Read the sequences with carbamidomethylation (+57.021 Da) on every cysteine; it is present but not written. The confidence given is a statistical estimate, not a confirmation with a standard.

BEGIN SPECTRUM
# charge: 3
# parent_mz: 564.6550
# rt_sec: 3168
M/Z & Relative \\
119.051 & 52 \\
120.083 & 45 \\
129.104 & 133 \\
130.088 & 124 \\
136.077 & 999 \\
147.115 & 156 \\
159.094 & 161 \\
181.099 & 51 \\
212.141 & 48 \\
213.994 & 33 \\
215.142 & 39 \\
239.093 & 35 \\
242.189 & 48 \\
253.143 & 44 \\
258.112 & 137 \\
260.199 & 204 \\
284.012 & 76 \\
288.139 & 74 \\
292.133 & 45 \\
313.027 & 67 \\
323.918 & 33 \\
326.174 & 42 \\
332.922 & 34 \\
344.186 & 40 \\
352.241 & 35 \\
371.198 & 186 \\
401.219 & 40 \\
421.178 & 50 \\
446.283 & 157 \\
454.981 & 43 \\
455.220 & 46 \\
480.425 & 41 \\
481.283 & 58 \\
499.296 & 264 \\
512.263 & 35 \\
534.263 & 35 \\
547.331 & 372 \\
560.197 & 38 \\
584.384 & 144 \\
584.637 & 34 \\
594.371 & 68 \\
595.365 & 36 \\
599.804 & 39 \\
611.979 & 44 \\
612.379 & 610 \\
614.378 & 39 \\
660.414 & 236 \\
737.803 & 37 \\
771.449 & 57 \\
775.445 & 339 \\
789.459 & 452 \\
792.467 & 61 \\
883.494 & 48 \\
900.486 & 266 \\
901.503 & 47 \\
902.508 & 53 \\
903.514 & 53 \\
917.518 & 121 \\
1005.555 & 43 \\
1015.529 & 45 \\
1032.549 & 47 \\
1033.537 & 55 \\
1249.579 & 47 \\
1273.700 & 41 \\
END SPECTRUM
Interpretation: KLQEIYQELTWLK
Confidence: very strong, 99%
Molecular formula: C80H126N18O22 | Cleavages seen: 10 of 12 | Protein: CD209 antigen (CD209, Q9NNX6) | Residues: 142-154 | Protein's organism: Homo sapiens | Order taken from the database: K1-L2, Q3-E4
Fragment matches: 129.104 -> y1-H2O | 130.088 -> y1-NH3 | 136.077 -> Imm-Y | 147.115 -> y1 | 159.094 -> Imm-W | 215.142 -> internal LT | 242.189 -> b2 | 258.112 -> internal QE | 260.199 -> y2 | 288.139 -> internal TW | 292.133 -> internal YQ | 326.174 -> internal ELT-H2O | 344.186 -> internal ELT | 352.241 -> b3-H2O | 371.198 -> internal LQE | 421.178 -> internal YQE | 446.283 -> y3 | 481.283 -> b4-H2O | 499.296 -> b4 | 534.263 -> internal QEIY | 547.331 -> y4 | 584.384 -> a5 | 594.371 -> b5-H2O | 612.379 -> b5 | 660.414 -> y5 | 771.449 -> y6-H2O | 775.445 -> b6 | 789.459 -> y6 | 900.486 -> y7-NH3 | 917.518 -> y7 | 1015.529 -> b8-NH3 | 1032.549 -> b8

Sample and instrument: The sample material stems from Homo sapiens. Fragmentation was carried out by HCD.